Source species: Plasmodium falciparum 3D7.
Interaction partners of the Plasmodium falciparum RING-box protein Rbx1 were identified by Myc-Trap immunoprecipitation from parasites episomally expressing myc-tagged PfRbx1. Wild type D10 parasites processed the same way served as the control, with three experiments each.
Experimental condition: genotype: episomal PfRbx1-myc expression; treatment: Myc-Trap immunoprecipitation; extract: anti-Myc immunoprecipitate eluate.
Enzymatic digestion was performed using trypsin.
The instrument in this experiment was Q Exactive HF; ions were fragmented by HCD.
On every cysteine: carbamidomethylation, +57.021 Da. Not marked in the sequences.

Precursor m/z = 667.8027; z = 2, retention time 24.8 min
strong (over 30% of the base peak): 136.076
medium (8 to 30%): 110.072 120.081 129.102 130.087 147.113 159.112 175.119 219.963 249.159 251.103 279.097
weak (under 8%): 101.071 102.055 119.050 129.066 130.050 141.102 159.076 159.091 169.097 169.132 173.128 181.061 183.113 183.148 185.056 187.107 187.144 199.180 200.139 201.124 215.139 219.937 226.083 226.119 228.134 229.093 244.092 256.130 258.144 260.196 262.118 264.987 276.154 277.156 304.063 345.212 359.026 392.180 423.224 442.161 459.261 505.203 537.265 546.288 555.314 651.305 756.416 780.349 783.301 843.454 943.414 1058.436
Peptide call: LYDYENNFEK, fairly confident, 90%
Modified residues: none; Calculated monoisotopic mass: 1333.5826 Da; Precursor mass error: +6.1 ppm; Share of listed intensity explained: 60%; Cleavages seen: 8 of 9; Protein: Coatomer subunit beta' (PF3D7_0905900, Q8I390); Residues: 125-134; Order not shown by the fragments: L1-Y2
Assigned peaks: 102.06 is E immonium; 120.08 is F immonium; 129.10 is y1-H2O; 130.09 is y1-NH3; 136.08 is Y immonium; 147.11 is y1; 226.08 is internal EN-H2O; 229.09 is internal NN; 244.09 is internal EN; 249.16 is a2; 251.10 is internal YD-CO; 258.14 is y2-H2O; 262.12 is internal NF; 276.15 is y2; 277.16 is b2; 279.10 is internal YD; 392.18 is b3; 423.22 is y3; 442.16 is internal YDY; 505.20 is internal ENNF; 537.27 is y4; 651.31 is y5; 780.35 is y6; 943.41 is y7; 1058.44 is y8